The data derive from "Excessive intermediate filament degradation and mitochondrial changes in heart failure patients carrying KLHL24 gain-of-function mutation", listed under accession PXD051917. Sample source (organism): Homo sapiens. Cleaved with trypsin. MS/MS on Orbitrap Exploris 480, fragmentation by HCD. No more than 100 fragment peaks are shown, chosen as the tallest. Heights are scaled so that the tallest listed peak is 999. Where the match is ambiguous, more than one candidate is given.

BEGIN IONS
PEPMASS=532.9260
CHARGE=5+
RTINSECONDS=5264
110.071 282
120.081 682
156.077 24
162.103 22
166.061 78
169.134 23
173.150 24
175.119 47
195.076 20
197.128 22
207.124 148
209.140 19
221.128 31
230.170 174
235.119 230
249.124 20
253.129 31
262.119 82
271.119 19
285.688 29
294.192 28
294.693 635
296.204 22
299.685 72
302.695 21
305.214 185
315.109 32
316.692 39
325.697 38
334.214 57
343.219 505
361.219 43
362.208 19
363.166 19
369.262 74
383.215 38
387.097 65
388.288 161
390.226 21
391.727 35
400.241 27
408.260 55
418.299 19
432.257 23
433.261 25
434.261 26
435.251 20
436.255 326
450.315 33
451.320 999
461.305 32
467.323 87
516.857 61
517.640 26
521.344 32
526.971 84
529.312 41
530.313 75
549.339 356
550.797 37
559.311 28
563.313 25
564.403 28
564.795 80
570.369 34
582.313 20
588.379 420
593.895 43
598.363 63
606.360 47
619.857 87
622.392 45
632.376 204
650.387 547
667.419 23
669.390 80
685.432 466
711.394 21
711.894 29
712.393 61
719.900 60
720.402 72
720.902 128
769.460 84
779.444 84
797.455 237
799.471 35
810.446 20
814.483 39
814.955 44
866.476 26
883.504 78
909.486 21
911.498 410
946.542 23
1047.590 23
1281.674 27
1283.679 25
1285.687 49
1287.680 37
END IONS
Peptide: (+304.21)-K(+304.21)PVVPGHVLVC(+57.02)PLRPVER
ID confidence: 0.90
Chemical formula: C109[13C]14H208N30[15N]4O28S
Explained intensity: 10%
Bonds covered: 8 of 17
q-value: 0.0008
Order taken from the database: P2-V3, P5-G6, V10-E17
Ion assignments: immonium H = 110.071 | y1 = 175.119 | whole tag = 305.214 | b1²⁺ = 369.262 | b3²⁺ = 467.323 | b4²⁺ = 516.857 | y9²⁺ = 563.313 | b6²⁺ = 593.895 | y10²⁺ = 619.857 | y11²⁺ = 669.390 | y14²⁺ = 814.955
Apparently also in the isolation window: (+304.21)-MLTFNPHK(+304.21), 3+, precursor 532.65. Ions: y1 = 451.320 | b2 = 549.339 | y2 = 588.379 | b3 = 650.387 | y3 = 685.432 | b4 = 797.455 | y4 = 799.471 | b5 = 911.498 | y5 = 946.542 | y6 = 1047.590